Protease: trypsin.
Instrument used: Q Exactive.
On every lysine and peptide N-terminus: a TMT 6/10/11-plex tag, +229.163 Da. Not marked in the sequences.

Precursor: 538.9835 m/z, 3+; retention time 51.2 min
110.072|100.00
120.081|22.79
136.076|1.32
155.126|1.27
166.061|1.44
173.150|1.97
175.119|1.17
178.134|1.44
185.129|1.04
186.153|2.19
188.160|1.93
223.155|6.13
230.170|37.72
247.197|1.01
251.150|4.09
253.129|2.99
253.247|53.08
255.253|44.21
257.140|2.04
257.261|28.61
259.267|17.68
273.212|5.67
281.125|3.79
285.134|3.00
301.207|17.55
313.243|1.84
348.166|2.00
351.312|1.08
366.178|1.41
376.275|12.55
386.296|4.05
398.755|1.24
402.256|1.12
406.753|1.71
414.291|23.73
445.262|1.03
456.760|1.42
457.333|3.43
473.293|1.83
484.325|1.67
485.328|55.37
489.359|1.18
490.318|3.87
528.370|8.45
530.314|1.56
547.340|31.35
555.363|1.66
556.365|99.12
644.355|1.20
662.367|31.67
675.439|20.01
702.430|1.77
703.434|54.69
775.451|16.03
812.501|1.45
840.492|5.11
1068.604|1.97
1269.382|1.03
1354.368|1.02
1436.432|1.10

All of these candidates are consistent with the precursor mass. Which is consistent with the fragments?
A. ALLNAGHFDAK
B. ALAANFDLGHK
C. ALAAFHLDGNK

C - ALAAFHLDGNK.

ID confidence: very strong, 99%
Fragment assignments: 110.072 [imm. H], 120.081 [imm. F], 185.129 [internal-LA], 223.155 [internal-HL-CO], 230.170 [cleaved tag], 251.150 [internal-HL], 257.140 [internal-FH-CO], 273.212 [a1], 285.134 [internal-FH], 301.207 [b1], 366.178 [internal-HLD], 376.275 [y1], 386.296 [a2], 414.291 [b2], 456.760 [y6++], 457.333 [a3], 473.293 [y2-NH3], 485.328 [b3], 490.318 [y2], 528.370 [a4], 530.314 [y3-NH3], 547.340 [y3], 556.365 [b4], 644.355 [y4-H2O], 662.367 [y4], 675.439 [a5], 703.434 [b5], 775.451 [y5], 812.501 [a6], 840.492 [b6], 1068.604 [b8]